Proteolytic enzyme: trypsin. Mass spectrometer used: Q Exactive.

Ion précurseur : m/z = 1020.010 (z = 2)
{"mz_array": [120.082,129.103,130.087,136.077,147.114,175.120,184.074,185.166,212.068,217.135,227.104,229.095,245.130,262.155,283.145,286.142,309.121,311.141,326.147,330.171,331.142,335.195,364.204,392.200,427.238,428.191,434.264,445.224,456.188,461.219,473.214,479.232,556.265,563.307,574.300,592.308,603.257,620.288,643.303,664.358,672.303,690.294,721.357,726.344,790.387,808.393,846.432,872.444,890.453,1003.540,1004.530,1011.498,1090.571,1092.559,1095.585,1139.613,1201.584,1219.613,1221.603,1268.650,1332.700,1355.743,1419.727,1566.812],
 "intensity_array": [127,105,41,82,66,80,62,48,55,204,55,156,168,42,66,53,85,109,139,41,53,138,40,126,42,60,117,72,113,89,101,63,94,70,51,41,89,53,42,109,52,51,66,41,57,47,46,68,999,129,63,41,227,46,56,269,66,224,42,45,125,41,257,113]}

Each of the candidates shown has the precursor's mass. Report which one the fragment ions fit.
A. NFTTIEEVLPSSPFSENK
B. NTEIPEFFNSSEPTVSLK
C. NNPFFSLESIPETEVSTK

C

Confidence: almost certain, 99%
Peaks accounted for:
120.082  imm. F
129.103  y1-H2O
130.087  y1-NH3
147.114  y1
212.068  b2-NH3
217.135  int. PF-CO
227.104  int. PE
229.095  b2
245.130  int. PF
309.121  b3-NH3
326.147  b3
330.171  int. SLE
335.195  y3
392.200  int. PFF
434.264  y4
445.224  a4
456.188  b4-NH3
473.214  b4
479.232  int. PFFS
556.265  int. PETEV
563.307  y5
603.257  b5-NH3
620.288  b5
643.303  int. PETEVS
664.358  y6
690.294  b6-NH3
721.357  int. PFFSLE
872.444  y8-H2O
890.453  y8
1003.540  y9
1011.498  prec-NH3²⁺
1090.571  y10
1219.613  y11
1332.700  y12
1419.727  y13
1566.812  y14